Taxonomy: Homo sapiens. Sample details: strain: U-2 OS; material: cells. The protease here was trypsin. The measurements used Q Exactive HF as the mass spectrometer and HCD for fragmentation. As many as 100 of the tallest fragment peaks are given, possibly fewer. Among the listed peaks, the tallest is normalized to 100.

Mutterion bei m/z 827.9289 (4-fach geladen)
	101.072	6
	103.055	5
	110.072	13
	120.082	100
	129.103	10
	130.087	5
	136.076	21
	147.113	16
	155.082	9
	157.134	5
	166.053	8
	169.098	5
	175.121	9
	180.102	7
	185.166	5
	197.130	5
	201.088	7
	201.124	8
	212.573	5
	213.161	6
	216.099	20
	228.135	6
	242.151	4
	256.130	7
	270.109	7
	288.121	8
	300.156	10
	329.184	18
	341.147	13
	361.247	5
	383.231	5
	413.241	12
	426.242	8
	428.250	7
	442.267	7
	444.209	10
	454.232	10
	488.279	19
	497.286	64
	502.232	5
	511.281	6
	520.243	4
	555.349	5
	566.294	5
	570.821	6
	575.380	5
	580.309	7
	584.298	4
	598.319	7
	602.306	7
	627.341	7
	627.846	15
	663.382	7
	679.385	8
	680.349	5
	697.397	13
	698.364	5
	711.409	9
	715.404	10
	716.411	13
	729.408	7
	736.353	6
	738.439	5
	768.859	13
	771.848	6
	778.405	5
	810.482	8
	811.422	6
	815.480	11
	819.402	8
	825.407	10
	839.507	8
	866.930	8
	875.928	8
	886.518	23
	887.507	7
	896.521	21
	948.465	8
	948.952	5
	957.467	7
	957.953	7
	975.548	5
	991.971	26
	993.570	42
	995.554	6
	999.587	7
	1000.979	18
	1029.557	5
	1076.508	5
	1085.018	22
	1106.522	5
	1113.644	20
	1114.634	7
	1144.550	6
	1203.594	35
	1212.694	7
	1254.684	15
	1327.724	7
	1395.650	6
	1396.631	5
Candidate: AEVLIHN(deam)NADGTYHITYSPAFPGTYTITIK - 0.60 or AEVLIHNN(deam)ADGTYHITYSPAFPGTYTITIK - 0.25
These differ only in where the modification sits.
Peak annotations (top candidate):
imm(H): 110.07
imm(F): 120.08
y1-H2O: 129.10
y1-NH3: 130.09
imm(Y): 136.08
y1: 147.11
internal PG: 155.08
internal PA: 169.10
internal VL-CO: 185.17
b2: 201.09
internal VL: 213.16
internal SPA: 256.13
b3: 300.16
y3: 361.25
b4: 413.24
y9-H2O^2+: 488.28
y9^2+: 497.29
internal PGTYT: 520.24
y10^2+: 570.82
y5: 575.38
b6: 663.38
y6: 738.44
b14^2+: 768.86
b7: 778.41
b15^2+: 825.41
b16-H2O^2+: 866.93
b16^2+: 875.93
y8: 896.52
b17-H2O^2+: 948.47
b17-NH3^2+: 948.95
b17^2+: 957.47
y9-H2O: 975.55
b18-H2O^2+: 991.97
y9: 993.57
b18^2+: 1000.98
b20-NH3^2+: 1076.51
b20^2+: 1085.02